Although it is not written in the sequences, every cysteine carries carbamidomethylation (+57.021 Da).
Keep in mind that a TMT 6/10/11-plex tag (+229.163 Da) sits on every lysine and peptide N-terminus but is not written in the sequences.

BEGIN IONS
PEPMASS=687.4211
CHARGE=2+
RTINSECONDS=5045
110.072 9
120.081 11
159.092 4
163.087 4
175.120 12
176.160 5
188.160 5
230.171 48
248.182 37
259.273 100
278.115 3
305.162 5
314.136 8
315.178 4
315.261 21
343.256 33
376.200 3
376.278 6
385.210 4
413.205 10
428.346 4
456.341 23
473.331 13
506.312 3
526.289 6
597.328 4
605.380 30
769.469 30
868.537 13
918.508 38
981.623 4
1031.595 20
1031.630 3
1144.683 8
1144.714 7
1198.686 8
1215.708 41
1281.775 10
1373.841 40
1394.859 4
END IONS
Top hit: IIPTDVIAFR
Est. probability: 0.50
Next best: IIPTDVLAFR [0.50]
Assignments for the first candidate:
230.171: tag ion
1373.841: precursor
918.508: y8
343.256: b1
605.380: y5
769.469: b5
456.341: b2
315.261: a1
1031.595: y9
868.537: b6
175.120: y1
120.081: Imm-F
413.205: int. PTDV
314.136: int. PTD
526.289: int. PTDVI
305.162: y2-NH3
428.346: a2
981.623: b7
597.328: int. PTDVIA
506.312: y4
376.200: y3-NH3

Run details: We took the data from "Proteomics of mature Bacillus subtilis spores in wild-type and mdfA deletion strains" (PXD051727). The analysed material came from Bacillus subtilis PY79. Recorded for this sample: strain: PY79; material: mature spores; extract: high pH reversed-phase peptide fraction; fraction: 8. The digestion used trypsin. Instrument | Orbitrap Fusion.